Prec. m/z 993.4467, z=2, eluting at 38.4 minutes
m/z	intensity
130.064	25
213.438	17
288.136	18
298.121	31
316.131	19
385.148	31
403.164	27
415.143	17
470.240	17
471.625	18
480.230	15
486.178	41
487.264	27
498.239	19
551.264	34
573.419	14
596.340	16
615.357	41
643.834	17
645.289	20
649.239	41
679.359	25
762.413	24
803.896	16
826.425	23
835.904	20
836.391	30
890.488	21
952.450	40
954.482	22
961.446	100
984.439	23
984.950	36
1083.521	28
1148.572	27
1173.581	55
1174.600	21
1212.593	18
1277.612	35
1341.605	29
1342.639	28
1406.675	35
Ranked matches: {"EWSLEEEEQFKTQM[Oxidation]R": "99%"}
Modifications: oxidation on M14; Chemical formula: C85H128N22O31S; Theoretical neutral mass: 1984.8837 Da; Precursor error: -2.4 ppm; Backbone bonds with an ion: 8 of 14; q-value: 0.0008; Taxon: Legionella pneumophila; Observed mass: 1984.879 Da; Order taken from the database: E1-W2, L4-E5, T12-R15
Marked peaks: a2 = 288.136, b2-H2O = 298.121, b2 = 316.131, b3-H2O = 385.148, b3 = 403.164, y4-CH4SO = 487.264, b4-H2O = 498.239, y4 = 551.264, y5-CH4SO = 615.357, b5 = 645.289, y5 = 679.359, y13-CH4SO++ = 803.896, y6 = 826.425, y13++ = 835.904, y7-CH4SO = 890.488, y7 = 954.482, precursor-H2O++ = 984.439, precursor-NH3++ = 984.950, y8 = 1083.521, y9-CH4SO = 1148.572, y10-CH4SO = 1277.612, y10 = 1341.605

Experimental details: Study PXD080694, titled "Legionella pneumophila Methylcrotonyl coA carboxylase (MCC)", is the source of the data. Species listed for the study: Legionella pneumophila subsp. pneumophila and Legionella pneumophila subsp. pneumophila str. Philadelphia 1. Experimental condition: strain: Philadelphia 1 (ATCC 33152); extract: StrepXT affinity purification, SDS-PAGE gel band. Protease used: trypsin. For these measurements the instrument was Orbitrap Exploris 240.